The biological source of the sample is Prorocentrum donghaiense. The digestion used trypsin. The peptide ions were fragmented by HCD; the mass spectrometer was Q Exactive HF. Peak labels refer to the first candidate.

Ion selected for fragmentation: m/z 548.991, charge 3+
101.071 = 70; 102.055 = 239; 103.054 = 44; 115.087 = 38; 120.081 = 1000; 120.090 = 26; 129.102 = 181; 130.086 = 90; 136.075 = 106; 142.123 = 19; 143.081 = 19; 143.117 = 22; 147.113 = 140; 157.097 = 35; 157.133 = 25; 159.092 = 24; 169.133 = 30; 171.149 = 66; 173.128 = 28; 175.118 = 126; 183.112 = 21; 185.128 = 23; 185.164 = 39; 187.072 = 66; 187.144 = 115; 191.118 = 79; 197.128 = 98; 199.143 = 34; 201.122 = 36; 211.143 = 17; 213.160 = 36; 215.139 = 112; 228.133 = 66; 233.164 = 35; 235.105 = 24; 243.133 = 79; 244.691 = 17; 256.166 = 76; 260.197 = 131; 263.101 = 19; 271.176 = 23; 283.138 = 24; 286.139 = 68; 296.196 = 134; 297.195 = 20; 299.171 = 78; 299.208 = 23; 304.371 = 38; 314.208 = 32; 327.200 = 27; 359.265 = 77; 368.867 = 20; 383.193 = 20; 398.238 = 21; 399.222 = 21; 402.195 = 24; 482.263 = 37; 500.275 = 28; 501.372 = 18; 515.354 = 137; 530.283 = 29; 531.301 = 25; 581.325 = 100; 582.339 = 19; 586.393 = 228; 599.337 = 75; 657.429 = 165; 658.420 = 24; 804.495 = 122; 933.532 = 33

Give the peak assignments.
| m/z | ion |
|---|---|
| 147.113 | y1 +K |
| 260.197 | y2 +L |
| 359.265 | y3 +V |
| 515.354 | y5 +GV |
| 586.393 | y6 +A |
| 657.429 | y7 +A |
| 804.495 | y8 +F |
| 933.532 | y9 +E |
| 215.139 | b2 +LT |
| 314.208 | b3 +V |
| 599.337 | b6 +VGE |
| 129.102 | y1-H2O |
| 130.086 | y1-NH3 |
| 197.128 | b2-H2O |
| 296.196 | b3-H2O |
| 581.325 | b6-H2O |
| 187.144 | a2 |
| 115.087 | internal-AA-CO |
| 143.081 | internal-AA |
| 157.097 | internal-VG |
| 171.149 | internal-VV-CO |
| 173.128 | internal-TV-CO |
| 183.112 | internal-TV-H2O |
| 185.164 | internal-VL-CO |
| 187.072 | internal-GE |
| 199.143 | internal-VV |
| 201.122 | internal-TV |
| 213.160 | internal-VL |
| 228.133 | internal-AGV |
| 243.133 | internal-EI |
| 256.166 | internal-VVG |
| 286.139 | internal-VGE |
| 299.171 | internal-AAGV |
| 327.200 | internal-AGVV |
| 399.222 | internal-VGEI |
| 102.055 | E immonium |
| 120.081 | F immonium |

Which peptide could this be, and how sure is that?
LTVVGEIEFAAGVVLK [confident, 99%]

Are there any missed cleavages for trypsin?
There are none.

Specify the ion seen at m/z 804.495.
The signal at m/z 804.495 corresponds to y8, namely the last 8 residues (FAAGVVLK), charge 1+.

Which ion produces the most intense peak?
The peak at m/z 120.081 is F immonium: the immonium ion of phenylalanine.